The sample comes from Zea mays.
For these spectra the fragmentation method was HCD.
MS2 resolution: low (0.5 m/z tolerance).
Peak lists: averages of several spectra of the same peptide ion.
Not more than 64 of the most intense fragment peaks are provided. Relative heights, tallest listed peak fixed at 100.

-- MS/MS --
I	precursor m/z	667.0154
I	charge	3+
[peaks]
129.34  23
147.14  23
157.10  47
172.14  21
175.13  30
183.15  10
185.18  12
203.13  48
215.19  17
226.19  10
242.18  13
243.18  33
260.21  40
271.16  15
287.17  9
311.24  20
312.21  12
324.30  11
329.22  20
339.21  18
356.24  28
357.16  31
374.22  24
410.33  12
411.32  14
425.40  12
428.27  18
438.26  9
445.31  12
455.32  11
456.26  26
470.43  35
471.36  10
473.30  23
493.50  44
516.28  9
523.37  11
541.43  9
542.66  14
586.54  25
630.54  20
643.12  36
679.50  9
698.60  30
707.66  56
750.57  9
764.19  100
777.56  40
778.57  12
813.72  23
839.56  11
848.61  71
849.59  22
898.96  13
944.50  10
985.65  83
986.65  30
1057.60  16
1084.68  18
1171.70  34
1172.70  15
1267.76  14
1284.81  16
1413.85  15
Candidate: SDGNVIELSVHAFC(+57.02)PLLK (almost certain, 99%)
Elemental formula: C89H143N23O27S
Calculated mass: 1998.0244 Da
Matched intensity: 72%
Cleavages seen: 13 of 17
Order not shown by the fragments: S1-D2, G3-N4, P15-L17
Explained peaks: y13++ at 764.19; y8 at 985.65; y7 at 848.61; y12++ at 707.66; b2 at 203.13; y8++ at 493.50; y6 at 777.56; b3 or y2 at 260.21; y11++ at 643.12; y4 at 470.43; y10 at 1171.70; b4-NH3 at 357.16; a2 at 175.13; y12-H2O++ at 698.60; y8 M+1 at 986.65; b4-H2O at 356.24; b5-NH3 at 456.26; y10++ at 586.54; b4 at 374.22; y14++ at 813.72; y1 at 147.14; b5 at 473.30; y7 M+1 at 849.59; y5 at 630.54; y9 at 1084.68; y11 at 1284.81; y10 M+1 at 1172.70; y12 at 1413.85; y11-NH3 at 1267.76; y16++ at 898.96; b3-H2O or y2-H2O at 242.18; y6 M+1 at 778.57; b2-H2O at 185.18; a5 at 445.31; b5-H2O at 455.32; y4 M+1 at 471.36